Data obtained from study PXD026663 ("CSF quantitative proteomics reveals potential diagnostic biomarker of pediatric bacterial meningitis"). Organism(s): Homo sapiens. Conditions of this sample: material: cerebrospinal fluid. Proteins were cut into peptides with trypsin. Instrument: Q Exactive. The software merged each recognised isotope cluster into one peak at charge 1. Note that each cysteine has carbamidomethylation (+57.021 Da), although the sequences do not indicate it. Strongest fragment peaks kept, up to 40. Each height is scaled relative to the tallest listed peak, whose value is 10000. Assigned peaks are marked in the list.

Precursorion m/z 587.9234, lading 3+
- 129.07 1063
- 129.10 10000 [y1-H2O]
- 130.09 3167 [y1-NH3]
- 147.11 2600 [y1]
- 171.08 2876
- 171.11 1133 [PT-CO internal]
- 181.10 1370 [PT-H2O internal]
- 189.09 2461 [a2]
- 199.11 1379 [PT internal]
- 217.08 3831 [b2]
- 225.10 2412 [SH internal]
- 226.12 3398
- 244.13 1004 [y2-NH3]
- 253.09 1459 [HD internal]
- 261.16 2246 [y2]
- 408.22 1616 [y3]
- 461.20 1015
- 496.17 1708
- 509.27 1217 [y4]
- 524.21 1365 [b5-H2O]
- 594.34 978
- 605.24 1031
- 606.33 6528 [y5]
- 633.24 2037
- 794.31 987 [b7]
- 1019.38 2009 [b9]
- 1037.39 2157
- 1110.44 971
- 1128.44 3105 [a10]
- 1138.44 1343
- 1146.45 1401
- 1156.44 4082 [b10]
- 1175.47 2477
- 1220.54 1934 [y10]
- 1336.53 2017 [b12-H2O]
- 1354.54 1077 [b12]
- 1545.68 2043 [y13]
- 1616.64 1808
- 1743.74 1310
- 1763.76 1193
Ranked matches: {"TDTSHHDQD(-h2o)HPTFNK": "fair", "TDTSHHD(-h2o)QDHPTFNK": "speculative"}
Positional isomers that this scan does not fully resolve.
Organism: Homo sapiens | Precursor neutral mass: 1760.748 Da